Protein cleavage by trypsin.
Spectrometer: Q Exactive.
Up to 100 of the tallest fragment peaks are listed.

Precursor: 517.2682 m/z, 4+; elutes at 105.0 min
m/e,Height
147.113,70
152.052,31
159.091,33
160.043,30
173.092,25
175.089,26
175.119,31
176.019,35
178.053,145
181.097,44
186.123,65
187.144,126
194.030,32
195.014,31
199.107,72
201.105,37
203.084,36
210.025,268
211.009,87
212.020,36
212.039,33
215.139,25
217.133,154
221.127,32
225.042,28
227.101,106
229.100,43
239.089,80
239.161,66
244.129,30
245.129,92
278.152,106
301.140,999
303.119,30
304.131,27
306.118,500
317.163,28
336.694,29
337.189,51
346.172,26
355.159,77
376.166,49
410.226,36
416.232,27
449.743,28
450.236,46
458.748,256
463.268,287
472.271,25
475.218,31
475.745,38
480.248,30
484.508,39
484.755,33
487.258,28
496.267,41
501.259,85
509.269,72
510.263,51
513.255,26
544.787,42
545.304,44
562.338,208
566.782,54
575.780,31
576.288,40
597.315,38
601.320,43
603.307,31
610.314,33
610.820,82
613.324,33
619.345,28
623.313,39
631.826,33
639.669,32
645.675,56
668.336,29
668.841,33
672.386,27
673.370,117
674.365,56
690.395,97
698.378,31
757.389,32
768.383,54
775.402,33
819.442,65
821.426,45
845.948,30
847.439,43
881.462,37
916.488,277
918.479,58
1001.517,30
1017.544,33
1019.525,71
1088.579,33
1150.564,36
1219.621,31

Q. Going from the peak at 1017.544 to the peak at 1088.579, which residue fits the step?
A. The interval measures 71.035 and matches alanine (A), residue mass 71.037.

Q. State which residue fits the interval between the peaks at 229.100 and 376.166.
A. A residue mass of 147.068, that of phenylalanine (F), matches the observed gap of 147.066.

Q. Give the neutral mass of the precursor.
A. 2065.044 Da, found by subtracting 1.00728 from the m/z and multiplying the difference by 4.

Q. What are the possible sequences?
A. MPFTEKIMATPEQVGKMK, probability 99%

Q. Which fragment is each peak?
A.
y1	147.113
y2	278.152
y4	463.268
y5	562.338
y6	690.395
y7	819.442
y7 2+	410.226
y8	916.488
y8 2+	458.748
y9	1017.544
y9 2+	509.269
y10	1088.579
y10 2+	544.787
y11	1219.621
y11 2+	610.314
y15 2+	845.948
y16 3+	613.324
y17 3+	645.675
y17 4+	484.508
b2	229.100
b3	376.166
b7	847.439
b10	1150.564
b10 2+	575.780
y5-NH3	545.304
y6-NH3	673.370
y6-NH3 2+	337.189
y8-H2O 2+	449.743
y8-NH3 2+	450.236
b10-H2O 2+	566.782
a2	201.105
internal MAT	304.131
internal GKM	317.163
internal PEQ	355.159
internal VGKM	416.232
internal PFTE	475.218
y17 4+ isotope	484.755